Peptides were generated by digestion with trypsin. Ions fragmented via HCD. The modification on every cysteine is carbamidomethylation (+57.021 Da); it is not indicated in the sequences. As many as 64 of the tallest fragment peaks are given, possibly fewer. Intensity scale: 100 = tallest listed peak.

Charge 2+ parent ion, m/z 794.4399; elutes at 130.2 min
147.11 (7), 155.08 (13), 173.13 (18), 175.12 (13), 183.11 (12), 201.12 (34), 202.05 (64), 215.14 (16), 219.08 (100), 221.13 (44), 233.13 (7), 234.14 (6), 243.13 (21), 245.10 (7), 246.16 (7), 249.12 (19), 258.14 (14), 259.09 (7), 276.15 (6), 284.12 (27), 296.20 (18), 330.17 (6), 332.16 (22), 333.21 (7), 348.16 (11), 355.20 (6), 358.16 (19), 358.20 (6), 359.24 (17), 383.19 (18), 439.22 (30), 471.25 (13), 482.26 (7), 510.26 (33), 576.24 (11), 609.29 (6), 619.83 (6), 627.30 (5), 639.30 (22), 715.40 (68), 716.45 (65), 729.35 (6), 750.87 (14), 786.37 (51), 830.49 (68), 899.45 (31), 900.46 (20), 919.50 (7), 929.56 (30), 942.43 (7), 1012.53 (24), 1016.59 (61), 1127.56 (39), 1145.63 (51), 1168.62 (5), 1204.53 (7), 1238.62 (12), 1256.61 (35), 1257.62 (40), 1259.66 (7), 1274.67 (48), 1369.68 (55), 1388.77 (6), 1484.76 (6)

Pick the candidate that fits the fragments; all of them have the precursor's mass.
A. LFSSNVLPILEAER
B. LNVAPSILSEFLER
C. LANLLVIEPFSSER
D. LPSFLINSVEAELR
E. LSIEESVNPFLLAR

E
Match counts for b and y ions: 1 for A, 1 for B, 1 for C, 1 for D and 10 for E.

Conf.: 99%
Labelled peaks:
a2: 173.13
y1: 175.12
b2-H2O: 183.11
b2: 201.12
y2: 246.16
b3-H2O: 296.20
int(SIE): 330.17
y3: 359.24
y6: 716.45
y7: 830.49
y8: 929.56
y9: 1016.59
y10: 1145.63
y11: 1274.67
Further peaks fit a co-eluting peptide: AM[Oxidation]IEDLIFEAYEK [z=2] - y1 147.11, b2 219.08, y2 276.15, b3 332.16, y3 439.22, y4 510.26, b5 576.24, y5 639.30, y6 786.37, y7 899.45, y8 1012.53, y9 1127.56, y10 1256.61, y11 1369.68